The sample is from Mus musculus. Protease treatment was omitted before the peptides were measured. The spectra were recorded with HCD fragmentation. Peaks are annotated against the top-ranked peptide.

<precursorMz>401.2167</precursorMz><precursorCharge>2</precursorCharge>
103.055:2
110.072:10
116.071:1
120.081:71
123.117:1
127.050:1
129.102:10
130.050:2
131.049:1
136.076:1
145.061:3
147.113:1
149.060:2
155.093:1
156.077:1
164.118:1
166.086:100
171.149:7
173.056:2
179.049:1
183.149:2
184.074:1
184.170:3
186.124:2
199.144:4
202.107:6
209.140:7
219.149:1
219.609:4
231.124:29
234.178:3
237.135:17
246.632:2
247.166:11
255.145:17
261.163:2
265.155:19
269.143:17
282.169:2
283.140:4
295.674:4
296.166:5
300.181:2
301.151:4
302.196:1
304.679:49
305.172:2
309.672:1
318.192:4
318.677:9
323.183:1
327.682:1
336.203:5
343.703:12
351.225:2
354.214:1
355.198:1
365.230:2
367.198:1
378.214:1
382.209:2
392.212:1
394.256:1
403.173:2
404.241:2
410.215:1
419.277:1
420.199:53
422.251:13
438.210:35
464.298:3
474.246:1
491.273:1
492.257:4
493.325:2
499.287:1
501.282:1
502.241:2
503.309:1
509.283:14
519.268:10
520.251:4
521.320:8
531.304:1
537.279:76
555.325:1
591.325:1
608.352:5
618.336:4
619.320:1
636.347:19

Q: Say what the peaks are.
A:
- 110.07: imm H
- 120.08: imm F
- 145.06: a2
- 166.09: y1
- 171.15: internal-VV-CO
- 173.06: b2
- 186.12: internal-GK
- 199.14: internal-VV
- 209.14: internal-HV-CO
- 219.61: b4++
- 237.14: internal-HV
- 265.16: y2
- 269.14: b5++
- 283.14: b3-H2O
- 301.15: b3
- 309.67: b6-H2O++
- 318.68: b6++
- 323.18: internal-GKH
- 336.20: internal-HVV
- 343.70: y6++
- 365.23: internal-KHV
- 392.21: p-H2O++
- 410.22: a4
- 420.20: b4-H2O
- 422.25: internal-GKHV
- 438.21: b4
- 464.30: internal-KHVV
- 501.28: y4
- 509.28: a5
- 519.27: b5-H2O
- 520.25: b5-NH3
- 537.28: b5
- 608.35: a6
- 618.34: b6-H2O
- 619.32: b6-NH3
- 636.35: b6

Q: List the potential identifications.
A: DGKHVVF, 85%